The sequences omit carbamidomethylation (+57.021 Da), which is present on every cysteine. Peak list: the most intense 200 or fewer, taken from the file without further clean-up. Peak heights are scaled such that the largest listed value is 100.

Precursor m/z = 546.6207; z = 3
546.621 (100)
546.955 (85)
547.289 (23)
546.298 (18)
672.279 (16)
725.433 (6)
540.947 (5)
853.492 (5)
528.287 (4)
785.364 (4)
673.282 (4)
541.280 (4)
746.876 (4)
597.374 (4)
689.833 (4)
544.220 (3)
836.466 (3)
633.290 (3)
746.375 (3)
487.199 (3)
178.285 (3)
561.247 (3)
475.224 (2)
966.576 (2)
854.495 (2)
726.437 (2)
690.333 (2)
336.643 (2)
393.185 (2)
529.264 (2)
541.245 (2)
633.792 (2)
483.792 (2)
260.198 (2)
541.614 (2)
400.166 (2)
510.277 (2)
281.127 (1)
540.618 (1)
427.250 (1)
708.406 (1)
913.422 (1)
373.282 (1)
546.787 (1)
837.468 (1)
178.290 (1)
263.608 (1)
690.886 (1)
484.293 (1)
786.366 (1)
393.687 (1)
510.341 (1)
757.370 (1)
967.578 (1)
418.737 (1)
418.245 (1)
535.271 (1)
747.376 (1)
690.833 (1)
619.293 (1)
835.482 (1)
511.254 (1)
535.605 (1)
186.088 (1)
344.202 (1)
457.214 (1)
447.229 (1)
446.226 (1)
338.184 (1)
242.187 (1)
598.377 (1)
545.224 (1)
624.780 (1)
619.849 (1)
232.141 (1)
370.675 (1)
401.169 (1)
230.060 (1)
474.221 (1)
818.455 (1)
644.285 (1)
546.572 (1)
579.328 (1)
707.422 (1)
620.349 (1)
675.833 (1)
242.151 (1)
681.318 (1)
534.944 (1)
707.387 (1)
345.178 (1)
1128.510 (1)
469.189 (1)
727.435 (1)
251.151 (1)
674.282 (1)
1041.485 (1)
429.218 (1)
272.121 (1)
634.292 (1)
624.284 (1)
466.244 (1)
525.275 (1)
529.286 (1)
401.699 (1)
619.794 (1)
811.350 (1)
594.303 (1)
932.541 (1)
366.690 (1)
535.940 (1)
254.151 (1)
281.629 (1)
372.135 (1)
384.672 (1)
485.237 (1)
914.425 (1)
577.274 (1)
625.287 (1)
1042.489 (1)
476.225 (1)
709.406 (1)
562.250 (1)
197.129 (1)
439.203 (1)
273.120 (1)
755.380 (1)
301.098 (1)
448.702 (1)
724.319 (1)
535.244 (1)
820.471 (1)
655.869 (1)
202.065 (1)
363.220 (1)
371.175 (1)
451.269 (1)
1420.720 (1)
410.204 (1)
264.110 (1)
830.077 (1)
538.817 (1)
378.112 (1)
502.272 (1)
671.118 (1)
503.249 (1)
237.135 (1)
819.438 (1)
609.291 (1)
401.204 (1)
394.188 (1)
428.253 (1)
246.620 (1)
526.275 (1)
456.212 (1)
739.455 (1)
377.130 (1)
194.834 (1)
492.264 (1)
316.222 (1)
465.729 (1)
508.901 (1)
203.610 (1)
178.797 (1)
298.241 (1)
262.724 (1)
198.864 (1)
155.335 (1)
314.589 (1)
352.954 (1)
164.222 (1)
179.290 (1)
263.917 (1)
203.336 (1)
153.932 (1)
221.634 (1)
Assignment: unassigned

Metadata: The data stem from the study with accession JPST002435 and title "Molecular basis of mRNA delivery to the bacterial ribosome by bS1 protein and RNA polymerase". Organism of origin: Escherichia coli. Sample details: fraction: peptide SEC fraction 10. enzyme=trypsin. Fragmentation was carried out by HCD, with Orbitrap Fusion Lumos as the instrument.